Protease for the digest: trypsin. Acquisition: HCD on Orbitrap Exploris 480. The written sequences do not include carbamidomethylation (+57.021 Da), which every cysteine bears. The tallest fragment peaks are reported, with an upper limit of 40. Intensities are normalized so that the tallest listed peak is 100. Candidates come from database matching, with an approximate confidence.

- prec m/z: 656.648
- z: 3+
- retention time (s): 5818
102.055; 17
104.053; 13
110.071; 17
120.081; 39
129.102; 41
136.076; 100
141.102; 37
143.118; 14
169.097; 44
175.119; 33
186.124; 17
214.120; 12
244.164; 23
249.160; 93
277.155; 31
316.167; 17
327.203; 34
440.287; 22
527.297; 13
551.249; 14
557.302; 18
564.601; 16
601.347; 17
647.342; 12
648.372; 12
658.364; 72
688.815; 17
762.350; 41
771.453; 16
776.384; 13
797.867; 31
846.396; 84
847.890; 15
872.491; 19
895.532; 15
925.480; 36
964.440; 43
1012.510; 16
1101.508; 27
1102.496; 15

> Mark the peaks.
* 175.119 = y_1 +R
* 647.342 = y_5
* 776.384 = y_6 +E
* 964.440 = y_8 +GM
* 1101.508 = y_9 +H
* 551.249 = y_9 2+
* 688.815 = y_12 2+ +AGF
* 762.350 = y_13 2+ +F
* 797.867 = y_14 2+ +A
* 846.396 = y_15 2+ +P
* 564.601 = y_15 3+
* 277.155 = b_2 +IY
* 249.160 = a_2
* 141.102 = int. PA-CO
* 169.097 = int. PA
* 316.167 = int. PAF
* 102.055 = imm. E
* 104.053 = imm. M
* 110.071 = imm. H
* 120.081 = imm. F
* 136.076 = imm. Y

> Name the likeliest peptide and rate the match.
IYPAFAGFHGMEETIER
Assignment confidence: secure, 99%